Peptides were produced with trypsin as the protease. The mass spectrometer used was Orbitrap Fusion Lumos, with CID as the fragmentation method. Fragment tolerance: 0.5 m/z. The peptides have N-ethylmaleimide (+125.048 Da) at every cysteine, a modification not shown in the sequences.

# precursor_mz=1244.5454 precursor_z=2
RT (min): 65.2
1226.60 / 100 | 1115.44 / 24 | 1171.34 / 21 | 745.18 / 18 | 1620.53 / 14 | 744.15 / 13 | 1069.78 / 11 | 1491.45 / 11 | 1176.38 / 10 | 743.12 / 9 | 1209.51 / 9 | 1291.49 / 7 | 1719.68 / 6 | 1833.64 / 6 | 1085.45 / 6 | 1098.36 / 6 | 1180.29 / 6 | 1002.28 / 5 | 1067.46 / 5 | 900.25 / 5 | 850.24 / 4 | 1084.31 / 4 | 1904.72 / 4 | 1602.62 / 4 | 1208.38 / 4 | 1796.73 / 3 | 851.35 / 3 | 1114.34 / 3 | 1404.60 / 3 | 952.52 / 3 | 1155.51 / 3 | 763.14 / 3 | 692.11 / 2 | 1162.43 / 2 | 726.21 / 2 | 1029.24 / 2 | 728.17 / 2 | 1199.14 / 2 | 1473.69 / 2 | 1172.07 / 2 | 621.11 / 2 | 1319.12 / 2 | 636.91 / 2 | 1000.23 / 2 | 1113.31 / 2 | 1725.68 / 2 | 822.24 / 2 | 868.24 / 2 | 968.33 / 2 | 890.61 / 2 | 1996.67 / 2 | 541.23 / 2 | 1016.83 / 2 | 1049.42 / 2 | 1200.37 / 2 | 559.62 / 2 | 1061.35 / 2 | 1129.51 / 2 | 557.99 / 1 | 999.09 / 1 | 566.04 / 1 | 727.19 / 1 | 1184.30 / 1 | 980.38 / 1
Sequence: EYYQANVESLDFEHAAEESEK 0.99
PTMs: none
Chemical formula: C108H154N26O42
Error: +2.0 ppm
Explained intensity: 36%
Cleavages seen: 13 of 20
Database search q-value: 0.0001
Neutral mass: 2487.076 Da
Order taken from the database: E1-Q4, E17-K21
Ions assigned: 1171.34 b20++ or y20-H2O++, 745.18 y7-H2O, 1620.53 y14, 1491.45 y13, 1176.38 y10, 1291.49 y11, 1719.68 y15, 1833.64 y16, 1180.29 b10-NH3, 1067.46 b9-NH3, 900.25 y8, 850.24 b7-H2O, 1084.31 b9, 1904.72 y17, 1602.62 y14-H2O, 1796.73 b15, 1404.60 y12, 763.14 y7, 692.11 y6, 1029.24 y9, 621.11 y5, 868.24 b7